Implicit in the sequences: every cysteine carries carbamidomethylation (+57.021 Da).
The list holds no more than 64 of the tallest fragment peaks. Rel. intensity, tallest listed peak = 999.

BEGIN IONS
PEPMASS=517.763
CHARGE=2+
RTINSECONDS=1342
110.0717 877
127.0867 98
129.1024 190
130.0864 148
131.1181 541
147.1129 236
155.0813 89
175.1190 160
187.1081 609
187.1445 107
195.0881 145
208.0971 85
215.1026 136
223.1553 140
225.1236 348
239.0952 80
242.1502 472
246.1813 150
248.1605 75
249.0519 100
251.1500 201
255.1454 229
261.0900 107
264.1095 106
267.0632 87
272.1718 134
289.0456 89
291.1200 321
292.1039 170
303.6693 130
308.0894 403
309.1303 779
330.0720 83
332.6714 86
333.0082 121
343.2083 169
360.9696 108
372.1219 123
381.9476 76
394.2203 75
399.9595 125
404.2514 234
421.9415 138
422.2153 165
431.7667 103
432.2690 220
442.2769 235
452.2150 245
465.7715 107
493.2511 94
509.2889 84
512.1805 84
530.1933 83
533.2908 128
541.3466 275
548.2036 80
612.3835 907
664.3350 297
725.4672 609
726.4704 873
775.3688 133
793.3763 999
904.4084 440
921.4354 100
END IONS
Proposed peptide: LQEMESAVK (confidence 0.99)
Modified residues: none | Matched intensity: 28% | Cleavages seen: 7 of 8 | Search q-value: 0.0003 | Protein: Myosin-9 (Myh9, Q8VDD5) | Residues: 1794-1802 | Taxon: Mus musculus | Precursor neutral mass: 1033.511 Da
Assigned peaks:
y1-H2O	129.10
y1-NH3	130.09
y1	147.11
b2-NH3	225.12
b2	242.15
y2	246.18
y6²⁺	332.67
y4	404.25
y8-H2O²⁺	452.22
y5	533.29
y6	664.34
y7-H2O	775.37
y7	793.38
y8-NH3	904.41
y8	921.44
Probably mixed in: NGHLAVVAPR (2+, m/z 517.30): y1 175.12, y2 272.17, b3 309.13, y3 343.21, b4 422.22, y4 442.28, b5 493.25, y5 541.35, y6 612.38, y7 725.47

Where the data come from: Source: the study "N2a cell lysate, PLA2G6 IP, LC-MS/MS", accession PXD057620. Taxonomy: Mus musculus. Sample conditions: strain: N2a; material: cell lysate; treatment: PLA2G6 antibody pull-down; medium: DMEM with 10% fetal bovine serum; extract: co-immunoprecipitation, in-gel trypsin digest. Proteolysis: trypsin. Fragmentation by HCD; spectra measured on Q Exactive.